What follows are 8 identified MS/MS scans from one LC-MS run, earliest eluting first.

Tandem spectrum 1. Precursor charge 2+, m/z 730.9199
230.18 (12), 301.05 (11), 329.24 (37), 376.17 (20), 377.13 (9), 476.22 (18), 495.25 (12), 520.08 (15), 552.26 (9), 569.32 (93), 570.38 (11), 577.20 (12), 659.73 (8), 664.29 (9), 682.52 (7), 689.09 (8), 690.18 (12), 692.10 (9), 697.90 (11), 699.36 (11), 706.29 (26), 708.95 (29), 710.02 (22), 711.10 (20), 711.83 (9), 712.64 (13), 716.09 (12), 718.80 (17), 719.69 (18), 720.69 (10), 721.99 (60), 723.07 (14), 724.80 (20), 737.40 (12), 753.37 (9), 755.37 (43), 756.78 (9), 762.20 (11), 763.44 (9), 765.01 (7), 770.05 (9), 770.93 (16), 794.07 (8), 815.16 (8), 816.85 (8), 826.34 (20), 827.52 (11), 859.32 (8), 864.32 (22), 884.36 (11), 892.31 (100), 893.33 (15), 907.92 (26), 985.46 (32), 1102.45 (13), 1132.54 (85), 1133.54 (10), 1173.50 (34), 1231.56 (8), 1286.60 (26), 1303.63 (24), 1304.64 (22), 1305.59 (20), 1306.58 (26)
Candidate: [TMT6plex]-VFTEGEPLALR [confident]
Mods: a TMT 6/10/11-plex tag on the N-terminus
Formula: C64[13C]4H110N15[15N]O19
Mass error: +1.0 ppm
Protein's organism: Homo sapiens
Measured neutral mass: 1459.825 Da
Order not fixed by the main ion series: G5-E6, P7-L8
Matched peaks:
230.18 12 n/a
301.05 11 n/a
329.24 37 b1
376.17 20 n/a
377.13 9 n/a
476.22 18 b2
495.25 12 n/a
520.08 15 n/a
552.26 9 y5-NH3
569.32 93 y5
570.38 11 y5 13C
577.20 12 b3
659.73 8 n/a
664.29 9 n/a
682.52 7 n/a
689.09 8 n/a
690.18 12 n/a
692.10 9 n/a
697.90 11 n/a
699.36 11 n/a
706.29 26 b4
708.95 29 n/a
710.02 22 n/a
711.10 20 n/a
711.83 9 n/a
712.64 13 n/a
716.09 12 n/a
718.80 17 n/a
719.69 18 n/a
720.69 10 n/a
721.99 60 parent-H2O^2+
723.07 14 n/a
724.80 20 n/a
737.40 12 y7-H2O
753.37 9 n/a
755.37 43 y7
756.78 9 n/a
762.20 11 n/a
763.44 9 n/a
765.01 7 n/a
770.05 9 n/a
770.93 16 n/a
794.07 8 n/a
815.16 8 n/a
816.85 8 n/a
826.34 20 n/a
827.52 11 n/a
859.32 8 n/a
864.32 22 n/a
884.36 11 y8
892.31 100 b6
893.33 15 b6 13C
907.92 26 n/a
985.46 32 y9
1102.45 13 b8
1132.54 85 y10
1133.54 10 y10 13C
1173.50 34 b9
1231.56 8 n/a
1286.60 26 b10
1303.63 24 n/a
1304.64 22 n/a
1305.59 20 n/a
1306.58 26 n/a

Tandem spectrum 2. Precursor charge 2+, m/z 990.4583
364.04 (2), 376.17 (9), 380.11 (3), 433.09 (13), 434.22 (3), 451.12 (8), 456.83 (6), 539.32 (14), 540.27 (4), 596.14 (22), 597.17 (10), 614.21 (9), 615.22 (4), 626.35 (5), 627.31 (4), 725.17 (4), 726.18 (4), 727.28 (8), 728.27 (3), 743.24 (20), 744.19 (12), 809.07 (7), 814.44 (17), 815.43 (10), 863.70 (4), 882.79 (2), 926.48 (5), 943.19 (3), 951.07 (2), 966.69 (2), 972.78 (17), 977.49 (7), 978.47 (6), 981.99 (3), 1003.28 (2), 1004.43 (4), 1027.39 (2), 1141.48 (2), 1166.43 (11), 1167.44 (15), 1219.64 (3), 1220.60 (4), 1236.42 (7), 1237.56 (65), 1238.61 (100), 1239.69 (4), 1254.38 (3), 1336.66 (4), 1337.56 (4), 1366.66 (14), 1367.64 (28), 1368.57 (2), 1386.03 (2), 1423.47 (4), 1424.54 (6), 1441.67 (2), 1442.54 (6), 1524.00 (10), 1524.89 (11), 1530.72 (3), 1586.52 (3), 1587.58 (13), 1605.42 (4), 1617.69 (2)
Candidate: [Acetyl]-SSFSYEPYYSTSYK[TMT6plex] [confident]
Mods: acetylation on the N-terminus and a TMT 6/10/11-plex tag on K14
Formula: C90[13C]4H127N16[15N]O30
Mass error: -1.0 ppm
Protein's organism: Homo sapiens
Measured neutral mass: 1978.902 Da
Order not fixed by the main ion series: S1-F3, P7-Y8
Matched peaks:
364.04 2 b3
376.17 9 y1
380.11 3 n/a
433.09 13 b4-H2O
434.22 3 b4-H2O 13C
451.12 8 b4
456.83 6 n/a
539.32 14 y2
540.27 4 y2 13C
596.14 22 b5-H2O
597.17 10 b5-H2O 13C
614.21 9 b5
615.22 4 b5 13C
626.35 5 y3
627.31 4 n/a
725.17 4 b6-H2O
726.18 4 n/a
727.28 8 y4
728.27 3 y4 13C
743.24 20 b6
744.19 12 b6 13C
809.07 7 y11^2+
814.44 17 y5
815.43 10 y5 13C
863.70 4 n/a
882.79 2 n/a
926.48 5 n/a
943.19 3 n/a
951.07 2 n/a
966.69 2 n/a
972.78 17 n/a
977.49 7 y6
978.47 6 n/a
981.99 3 n/a
1003.28 2 b8
1004.43 4 n/a
1027.39 2 n/a
1141.48 2 n/a
1166.43 11 b9
1167.44 15 n/a
1219.64 3 y8-H2O
1220.60 4 y8-NH3
1236.42 7 b10-NH3
1237.56 65 y8
1238.61 100 n/a
1239.69 4 n/a
1254.38 3 n/a
1336.66 4 n/a
1337.56 4 n/a
1366.66 14 y9
1367.64 28 n/a
1368.57 2 n/a
1386.03 2 n/a
1423.47 4 b12-H2O
1424.54 6 b12-NH3
1441.67 2 b12
1442.54 6 n/a
1524.00 10 n/a
1524.89 11 n/a
1530.72 3 n/a
1586.52 3 b13-H2O
1587.58 13 b13-NH3
1605.42 4 n/a
1617.69 2 n/a

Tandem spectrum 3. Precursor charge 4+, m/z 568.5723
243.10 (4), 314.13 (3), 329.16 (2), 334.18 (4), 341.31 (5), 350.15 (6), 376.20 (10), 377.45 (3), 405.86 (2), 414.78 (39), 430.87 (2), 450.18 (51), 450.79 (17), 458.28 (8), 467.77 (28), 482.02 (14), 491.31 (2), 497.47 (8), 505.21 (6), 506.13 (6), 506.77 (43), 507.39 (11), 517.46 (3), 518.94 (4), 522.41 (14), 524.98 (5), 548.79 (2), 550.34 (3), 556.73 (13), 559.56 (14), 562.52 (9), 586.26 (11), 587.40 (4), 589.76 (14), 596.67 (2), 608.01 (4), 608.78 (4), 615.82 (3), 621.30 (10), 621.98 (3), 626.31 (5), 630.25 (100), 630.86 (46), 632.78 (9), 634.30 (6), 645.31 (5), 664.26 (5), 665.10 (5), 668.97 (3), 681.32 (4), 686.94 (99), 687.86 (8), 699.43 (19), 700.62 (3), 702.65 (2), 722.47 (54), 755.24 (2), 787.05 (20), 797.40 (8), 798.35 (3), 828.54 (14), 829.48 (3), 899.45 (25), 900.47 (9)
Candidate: [TMT6plex]-VLGSLEALEPVHYEEK[TMT6plex] [confident]
Mods: a TMT 6/10/11-plex tag on the N-terminus and a TMT 6/10/11-plex tag on K16
Formula: C98[13C]8H169N21[15N]2O31
Mass error: +1.6 ppm
Protein's organism: Homo sapiens
Measured neutral mass: 2270.260 Da
Order not fixed by the main ion series: L2-S4, E9-V11
Matched peaks:
243.10 4 n/a
314.13 3 n/a
329.16 2 b1
334.18 4 n/a
341.31 5 n/a
350.15 6 n/a
376.20 10 y1
377.45 3 n/a
405.86 2 n/a
414.78 39 b6^2+ or y8-H2O^3+
430.87 2 n/a
450.18 51 b7^2+
450.79 17 n/a
458.28 8 y9^3+
467.77 28 y5^2+
482.02 14 y10^3+
491.31 2 n/a
497.47 8 n/a
505.21 6 y2
506.13 6 n/a
506.77 43 b8^2+
507.39 11 n/a
517.46 3 n/a
518.94 4 n/a
522.41 14 n/a
524.98 5 n/a
548.79 2 n/a
550.34 3 n/a
556.73 13 n/a
559.56 14 n/a
562.52 9 n/a
586.26 11 b4
587.40 4 b4 13C
589.76 14 n/a
596.67 2 n/a
608.01 4 n/a
608.78 4 n/a
615.82 3 n/a
621.30 10 y8-H2O^2+
621.98 3 n/a
626.31 5 n/a
630.25 100 y8^2+
630.86 46 n/a
632.78 9 n/a
634.30 6 y3
645.31 5 n/a
664.26 5 n/a
665.10 5 n/a
668.97 3 n/a
681.32 4 n/a
686.94 99 y9^2+
687.86 8 n/a
699.43 19 b5
700.62 3 b5 13C
702.65 2 n/a
722.47 54 y10^2+
755.24 2 n/a
787.05 20 y11^2+
797.40 8 y4
798.35 3 y4 13C
828.54 14 b6
829.48 3 b6 13C
899.45 25 b7
900.47 9 b7 13C

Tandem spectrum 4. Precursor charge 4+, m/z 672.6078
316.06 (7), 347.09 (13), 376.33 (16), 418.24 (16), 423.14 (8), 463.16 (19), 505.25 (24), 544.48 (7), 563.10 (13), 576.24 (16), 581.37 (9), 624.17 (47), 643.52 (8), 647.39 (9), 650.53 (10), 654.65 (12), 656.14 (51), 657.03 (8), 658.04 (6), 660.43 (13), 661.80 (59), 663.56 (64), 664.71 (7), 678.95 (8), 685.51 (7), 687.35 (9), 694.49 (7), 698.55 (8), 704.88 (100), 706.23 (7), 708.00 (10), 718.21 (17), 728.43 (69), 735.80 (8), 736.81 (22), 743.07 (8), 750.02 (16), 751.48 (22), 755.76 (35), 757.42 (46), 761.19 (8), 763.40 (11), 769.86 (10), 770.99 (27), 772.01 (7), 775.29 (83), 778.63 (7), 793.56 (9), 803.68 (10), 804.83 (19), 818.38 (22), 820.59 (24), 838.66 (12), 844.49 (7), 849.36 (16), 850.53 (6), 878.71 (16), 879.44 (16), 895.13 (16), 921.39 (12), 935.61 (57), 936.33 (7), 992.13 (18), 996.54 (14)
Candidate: [TMT6plex]-EPTTQITEEVRDQLLEASAATR [confident]
Mods: a TMT 6/10/11-plex tag on the N-terminus
Formula: C110[13C]4H192N31[15N]O42
Mass error: +1.7 ppm
Protein's organism: Homo sapiens
Measured neutral mass: 2686.402 Da
Order not fixed by the main ion series: E1-I6, E8-R11, D12-L14, A20-R22
Matched peaks:
316.06 7 n/a
347.09 13 y3
376.33 16 n/a
418.24 16 y4
423.14 8 n/a
463.16 19 n/a
505.25 24 y5
544.48 7 n/a
563.10 13 n/a
576.24 16 y6
581.37 9 n/a
624.17 47 n/a
643.52 8 n/a
647.39 9 n/a
650.53 10 n/a
654.65 12 n/a
656.14 51 n/a
657.03 8 n/a
658.04 6 n/a
660.43 13 n/a
661.80 59 n/a
663.56 64 n/a
664.71 7 n/a
678.95 8 n/a
685.51 7 n/a
687.35 9 y7-H2O
694.49 7 n/a
698.55 8 n/a
704.88 100 n/a
706.23 7 n/a
708.00 10 n/a
718.21 17 n/a
728.43 69 n/a
735.80 8 n/a
736.81 22 n/a
743.07 8 n/a
750.02 16 n/a
751.48 22 n/a
755.76 35 n/a
757.42 46 b11^2+
761.19 8 n/a
763.40 11 n/a
769.86 10 n/a
770.99 27 n/a
772.01 7 n/a
775.29 83 n/a
778.63 7 n/a
793.56 9 n/a
803.68 10 n/a
804.83 19 n/a
818.38 22 y8
820.59 24 n/a
838.66 12 n/a
844.49 7 y15^2+
849.36 16 n/a
850.53 6 n/a
878.71 16 n/a
879.44 16 n/a
895.13 16 y16^2+
921.39 12 n/a
935.61 57 b14^2+
936.33 7 n/a
992.13 18 b15^2+
996.54 14 n/a

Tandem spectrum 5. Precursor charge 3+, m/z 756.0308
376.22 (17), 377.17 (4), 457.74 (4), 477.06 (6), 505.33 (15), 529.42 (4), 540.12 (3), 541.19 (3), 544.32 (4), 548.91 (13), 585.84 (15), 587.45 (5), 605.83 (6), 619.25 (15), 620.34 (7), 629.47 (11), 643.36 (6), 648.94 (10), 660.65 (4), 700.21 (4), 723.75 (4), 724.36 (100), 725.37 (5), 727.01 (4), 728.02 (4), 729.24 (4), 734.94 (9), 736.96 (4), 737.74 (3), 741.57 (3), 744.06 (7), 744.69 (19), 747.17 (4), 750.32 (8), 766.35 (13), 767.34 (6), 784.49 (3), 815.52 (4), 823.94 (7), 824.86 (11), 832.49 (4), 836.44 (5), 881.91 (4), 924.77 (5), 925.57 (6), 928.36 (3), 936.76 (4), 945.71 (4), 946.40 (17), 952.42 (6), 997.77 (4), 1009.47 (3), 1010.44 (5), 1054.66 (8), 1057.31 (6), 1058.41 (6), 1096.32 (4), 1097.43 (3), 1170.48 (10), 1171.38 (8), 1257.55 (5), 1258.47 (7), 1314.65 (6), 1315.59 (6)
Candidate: [TMT6plex]-FSSDFDELSGWM[Oxidation]NEK[TMT6plex] [confident]
Mods: a TMT 6/10/11-plex tag on the N-terminus, oxidation on M12 and a TMT 6/10/11-plex tag on K15
Formula: C95[13C]8H150N20[15N]2O33S
Mass error: +1.8 ppm
Protein's organism: Homo sapiens
Measured neutral mass: 2265.071 Da
Order not fixed by the main ion series: F1-D6
Matched peaks:
376.22 17 y1
377.17 4 n/a
457.74 4 n/a
477.06 6 n/a
505.33 15 y2
529.42 4 n/a
540.12 3 n/a
541.19 3 n/a
544.32 4 n/a
548.91 13 y7^2+
585.84 15 b8^2+
587.45 5 n/a
605.83 6 n/a
619.25 15 y3
620.34 7 n/a
629.47 11 b9^2+
643.36 6 n/a
648.94 10 b10-H2O^2+
660.65 4 n/a
700.21 4 n/a
723.75 4 n/a
724.36 100 n/a
725.37 5 n/a
727.01 4 n/a
728.02 4 n/a
729.24 4 n/a
734.94 9 n/a
736.96 4 n/a
737.74 3 n/a
741.57 3 n/a
744.06 7 n/a
744.69 19 n/a
747.17 4 n/a
750.32 8 n/a
766.35 13 y4
767.34 6 y4 13C
784.49 3 n/a
815.52 4 n/a
823.94 7 n/a
824.86 11 b12^2+
832.49 4 n/a
836.44 5 n/a
881.91 4 n/a
924.77 5 n/a
925.57 6 n/a
928.36 3 b6
936.76 4 n/a
945.71 4 n/a
946.40 17 b14^2+
952.42 6 y5
997.77 4 n/a
1009.47 3 y6
1010.44 5 n/a
1054.66 8 n/a
1057.31 6 b7
1058.41 6 n/a
1096.32 4 n/a
1097.43 3 n/a
1170.48 10 b8
1171.38 8 b8 13C
1257.55 5 b9
1258.47 7 n/a
1314.65 6 b10
1315.59 6 b10 13C

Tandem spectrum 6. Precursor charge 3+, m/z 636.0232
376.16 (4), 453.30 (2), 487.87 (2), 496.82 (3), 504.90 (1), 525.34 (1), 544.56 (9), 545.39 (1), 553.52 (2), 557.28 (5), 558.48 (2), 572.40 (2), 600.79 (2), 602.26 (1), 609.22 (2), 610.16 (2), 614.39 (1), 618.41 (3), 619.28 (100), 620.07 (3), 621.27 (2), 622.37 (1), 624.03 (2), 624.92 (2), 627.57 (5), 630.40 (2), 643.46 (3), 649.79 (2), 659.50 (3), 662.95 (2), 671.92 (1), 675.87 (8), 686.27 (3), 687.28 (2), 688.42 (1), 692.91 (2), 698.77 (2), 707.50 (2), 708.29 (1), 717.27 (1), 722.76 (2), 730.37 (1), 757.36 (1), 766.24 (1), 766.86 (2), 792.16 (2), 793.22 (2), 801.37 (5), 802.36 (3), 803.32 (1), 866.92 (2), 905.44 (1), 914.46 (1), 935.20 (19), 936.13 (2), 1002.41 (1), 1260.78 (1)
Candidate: [TMT6plex]-TANYLISIDPVDLSR [probable]
Mods: a TMT 6/10/11-plex tag on the N-terminus
Formula: C82[13C]4H141N20[15N]O27
Mass error: +3.5 ppm
Protein's organism: Homo sapiens
Measured neutral mass: 1905.048 Da
Order not fixed by the main ion series: T1-S7, V11-R15
Matched peaks:
376.16 4 n/a
453.30 2 n/a
487.87 2 b7-H2O^2+
496.82 3 b7^2+
504.90 1 n/a
525.34 1 n/a
544.56 9 b8-H2O^2+
545.39 1 n/a
553.52 2 n/a
557.28 5 n/a
558.48 2 n/a
572.40 2 n/a
600.79 2 n/a
602.26 1 n/a
609.22 2 n/a
610.16 2 n/a
614.39 1 n/a
618.41 3 n/a
619.28 100 n/a
620.07 3 n/a
621.27 2 n/a
622.37 1 n/a
624.03 2 n/a
624.92 2 n/a
627.57 5 n/a
630.40 2 n/a
643.46 3 n/a
649.79 2 n/a
659.50 3 b10^2+
662.95 2 n/a
671.92 1 n/a
675.87 8 n/a
686.27 3 y6
687.28 2 n/a
688.42 1 n/a
692.91 2 n/a
698.77 2 n/a
707.50 2 n/a
708.29 1 n/a
717.27 1 n/a
722.76 2 n/a
730.37 1 n/a
757.36 1 n/a
766.24 1 n/a
766.86 2 n/a
792.16 2 n/a
793.22 2 n/a
801.37 5 y7
802.36 3 y7 13C
803.32 1 n/a
866.92 2 n/a
905.44 1 n/a
914.46 1 n/a
935.20 19 n/a
936.13 2 n/a
1002.41 1 n/a
1260.78 1 n/a

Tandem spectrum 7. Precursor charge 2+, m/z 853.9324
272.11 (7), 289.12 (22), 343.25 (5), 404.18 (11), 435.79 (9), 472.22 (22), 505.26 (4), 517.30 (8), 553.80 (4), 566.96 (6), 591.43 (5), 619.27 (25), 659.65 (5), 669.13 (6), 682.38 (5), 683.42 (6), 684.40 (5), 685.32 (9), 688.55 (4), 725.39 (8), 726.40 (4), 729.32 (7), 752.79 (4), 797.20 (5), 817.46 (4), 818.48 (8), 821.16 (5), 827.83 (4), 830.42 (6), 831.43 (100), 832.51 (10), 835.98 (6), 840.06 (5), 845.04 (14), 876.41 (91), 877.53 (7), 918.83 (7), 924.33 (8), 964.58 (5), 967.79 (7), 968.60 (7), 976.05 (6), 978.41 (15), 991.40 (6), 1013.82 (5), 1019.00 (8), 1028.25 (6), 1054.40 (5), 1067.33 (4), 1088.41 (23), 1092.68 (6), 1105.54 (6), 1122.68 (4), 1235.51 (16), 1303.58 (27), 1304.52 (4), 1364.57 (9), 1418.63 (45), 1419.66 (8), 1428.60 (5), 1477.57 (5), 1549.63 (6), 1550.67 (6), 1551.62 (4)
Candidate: [TMT6plex]-LEFPDFPIDDNR [confident]
Mods: a TMT 6/10/11-plex tag on the N-terminus
Formula: C75[13C]4H116N17[15N]O24
Mass error: -0.7 ppm
Protein's organism: Homo sapiens
Measured neutral mass: 1705.850 Da
Order not fixed by the main ion series: P7-D9, N11-R12
Matched peaks:
272.11 7 y2-NH3
289.12 22 y2
343.25 5 b1
404.18 11 y3
435.79 9 n/a
472.22 22 b2
505.26 4 n/a
517.30 8 n/a
553.80 4 n/a
566.96 6 n/a
591.43 5 a3
619.27 25 b3
659.65 5 n/a
669.13 6 n/a
682.38 5 n/a
683.42 6 n/a
684.40 5 n/a
685.32 9 n/a
688.55 4 n/a
725.39 8 n/a
726.40 4 n/a
729.32 7 y6
752.79 4 n/a
797.20 5 n/a
817.46 4 n/a
818.48 8 n/a
821.16 5 n/a
827.83 4 n/a
830.42 6 n/a
831.43 100 b5
832.51 10 b5 13C
835.98 6 n/a
840.06 5 n/a
845.04 14 parent-H2O^2+
876.41 91 y7
877.53 7 y7 13C
918.83 7 n/a
924.33 8 n/a
964.58 5 n/a
967.79 7 n/a
968.60 7 n/a
976.05 6 n/a
978.41 15 b6
991.40 6 y8
1013.82 5 n/a
1019.00 8 n/a
1028.25 6 n/a
1054.40 5 n/a
1067.33 4 n/a
1088.41 23 y9
1092.68 6 n/a
1105.54 6 n/a
1122.68 4 n/a
1235.51 16 y10
1303.58 27 b9
1304.52 4 b9 13C
1364.57 9 y11
1418.63 45 b10
1419.66 8 b10 13C
1428.60 5 n/a
1477.57 5 n/a
1549.63 6 n/a
1550.67 6 n/a
1551.62 4 n/a

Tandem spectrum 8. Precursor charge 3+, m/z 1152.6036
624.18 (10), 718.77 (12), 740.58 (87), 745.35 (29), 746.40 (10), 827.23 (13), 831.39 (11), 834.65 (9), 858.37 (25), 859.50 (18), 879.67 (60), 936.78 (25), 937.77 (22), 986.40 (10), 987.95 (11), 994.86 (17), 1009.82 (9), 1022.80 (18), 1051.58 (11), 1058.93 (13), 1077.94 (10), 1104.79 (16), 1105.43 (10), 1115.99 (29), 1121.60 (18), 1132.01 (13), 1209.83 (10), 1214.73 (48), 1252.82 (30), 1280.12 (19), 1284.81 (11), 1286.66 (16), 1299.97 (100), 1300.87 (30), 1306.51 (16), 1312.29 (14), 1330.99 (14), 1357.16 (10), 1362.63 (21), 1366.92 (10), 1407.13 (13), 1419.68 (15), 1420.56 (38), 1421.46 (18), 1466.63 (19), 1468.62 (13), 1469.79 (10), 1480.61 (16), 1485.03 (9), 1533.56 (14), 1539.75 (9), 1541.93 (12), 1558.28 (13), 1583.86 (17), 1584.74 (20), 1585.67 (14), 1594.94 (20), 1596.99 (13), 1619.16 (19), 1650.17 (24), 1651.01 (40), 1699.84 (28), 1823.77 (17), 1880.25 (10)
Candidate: [TMT6plex]-LWSEIPSEIAIDDYDSSGASK[TMT6plex]DEIK[TMT6plex] [probable]
Mods: a TMT 6/10/11-plex tag on the N-terminus, a TMT 6/10/11-plex tag on K21 and a TMT 6/10/11-plex tag on K25
Formula: C145[13C]12H246N31[15N]3O52
Mass error: -2.1 ppm
Protein's organism: Homo sapiens
Measured neutral mass: 3454.789 Da
Order not fixed by the main ion series: L1-S3, S7-I9, A10-I11, S16-G18, A19-K21, E23-K25
Matched peaks:
624.18 10 n/a
718.77 12 n/a
740.58 87 y10^2+
745.35 29 b4
746.40 10 b4 13C
827.23 13 n/a
831.39 11 n/a
834.65 9 y19^3+
858.37 25 b5
859.50 18 n/a
879.67 60 y12^2+
936.78 25 n/a
937.77 22 n/a
986.40 10 n/a
987.95 11 n/a
994.86 17 y14^2+
1009.82 9 n/a
1022.80 18 n/a
1051.58 11 n/a
1058.93 13 n/a
1077.94 10 n/a
1104.79 16 b18^2+
1105.43 10 n/a
1115.99 29 n/a
1121.60 18 n/a
1132.01 13 n/a
1209.83 10 n/a
1214.73 48 n/a
1252.82 30 n/a
1280.12 19 n/a
1284.81 11 b9
1286.66 16 n/a
1299.97 100 y20^2+
1300.87 30 n/a
1306.51 16 n/a
1312.29 14 n/a
1330.99 14 n/a
1357.16 10 n/a
1362.63 21 b21^2+
1366.92 10 n/a
1407.13 13 n/a
1419.68 15 b22^2+
1420.56 38 y22^2+
1421.46 18 n/a
1466.63 19 n/a
1468.62 13 b11
1469.79 10 b11 13C
1480.61 16 n/a
1485.03 9 n/a
1533.56 14 n/a
1539.75 9 n/a
1541.93 12 n/a
1558.28 13 n/a
1583.86 17 b12
1584.74 20 b12 13C
1585.67 14 n/a
1594.94 20 y11
1596.99 13 n/a
1619.16 19 n/a
1650.17 24 n/a
1651.01 40 n/a
1699.84 28 n/a
1823.77 17 n/a
1880.25 10 n/a

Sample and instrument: The sample analysed here came from Homo sapiens. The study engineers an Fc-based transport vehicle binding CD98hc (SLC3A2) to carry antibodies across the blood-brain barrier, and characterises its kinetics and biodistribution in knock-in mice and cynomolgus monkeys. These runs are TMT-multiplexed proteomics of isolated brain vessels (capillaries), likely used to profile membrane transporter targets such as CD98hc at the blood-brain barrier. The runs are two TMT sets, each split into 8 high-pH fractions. Brain capillaries lysed in DDM buffer, sonicated, reduced/alkylated, TCA-precipitated, LysC/trypsin digested, TMT 10-plex labelled, pooled, high-pH reversed-phase fractionated into 8 fractions; LC-MS2/MS3 on Orbitrap Fusion. Enzyme: trypsin. MS instrument: Orbitrap Fusion | fragmentation: CID. Expect fragment mass errors of up to 0.5 m/z.